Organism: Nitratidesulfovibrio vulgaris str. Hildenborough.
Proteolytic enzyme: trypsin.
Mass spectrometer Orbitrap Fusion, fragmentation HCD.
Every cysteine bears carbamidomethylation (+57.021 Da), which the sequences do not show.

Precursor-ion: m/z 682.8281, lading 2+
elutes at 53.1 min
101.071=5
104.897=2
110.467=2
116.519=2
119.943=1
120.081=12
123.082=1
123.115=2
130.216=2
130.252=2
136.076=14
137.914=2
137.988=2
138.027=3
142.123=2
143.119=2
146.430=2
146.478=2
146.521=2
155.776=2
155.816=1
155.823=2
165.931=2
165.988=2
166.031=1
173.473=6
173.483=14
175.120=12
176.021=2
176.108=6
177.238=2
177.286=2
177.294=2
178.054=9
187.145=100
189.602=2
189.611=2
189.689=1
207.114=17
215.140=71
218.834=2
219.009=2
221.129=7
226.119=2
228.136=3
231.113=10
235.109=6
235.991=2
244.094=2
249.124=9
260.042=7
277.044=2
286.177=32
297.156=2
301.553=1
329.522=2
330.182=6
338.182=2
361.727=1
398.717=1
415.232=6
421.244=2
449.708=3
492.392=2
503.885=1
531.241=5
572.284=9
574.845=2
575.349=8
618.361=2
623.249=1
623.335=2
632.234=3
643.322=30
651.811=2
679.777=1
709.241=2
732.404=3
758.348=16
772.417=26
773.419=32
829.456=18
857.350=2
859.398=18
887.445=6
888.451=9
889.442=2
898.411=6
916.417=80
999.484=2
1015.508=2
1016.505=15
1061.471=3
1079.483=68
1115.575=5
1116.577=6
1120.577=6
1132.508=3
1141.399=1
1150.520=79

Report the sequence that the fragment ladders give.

The precursor has m/z 682.8281 and charge 2+, which gives a neutral mass of 1363.642 Da.

y series (read from the C-terminus; start 19.018, water plus a proton):
y1 175.120: +156.102 = R
y2 338.182: +163.062 = Y
y4 572.284: +234.102 = a gap that may be A + Y, or F + S, or H + P (this step gives no order)
y5 643.322: +71.038 = A
y6 758.348: +115.026 = D
y7 859.398: +101.050 = T
y8 916.417: +57.019 = G
y9 1079.483: +163.066 = Y
y10 1150.520: +71.037 = A
Subtract the last y ion from the whole peptide (MH+): 214.13 = a gap that may be L/I + T (this step gives no order)

With a proton (1.007) as the starting point, the b ladder from the N-terminus reads:
b2 215.140: +214.133 = a gap that may be L/I + T (this step gives no order)
b3 286.177: +71.037 = A

Result: [214.133]AYGTDA[234.102]YR, incomplete where a mass is shown.

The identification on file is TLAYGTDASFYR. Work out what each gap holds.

214.133: TL, 214.132 by calculation
234.102: SF, 234.100 by calculation
The whole peptide comes to 1363.641 Da, against 1363.642 measured.

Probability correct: 99%
Interpreted peaks: y1 (175.12), y2 (338.18), y4 (572.28), y5 (643.32), y6 (758.35), y7 (859.40), y8 (916.42), y9 (1079.48), y10 (1150.52), b2 (215.14), b3 (286.18), y8-H2O (898.41), y8-H2O^2 (449.71), y9-H2O (1061.47), y9-H2O^2 (531.24), y10-H2O (1132.51), a2 (187.15), int(AY-CO) (207.11), int(AY) (235.11), Imm-F (120.08), Imm-Y (136.08)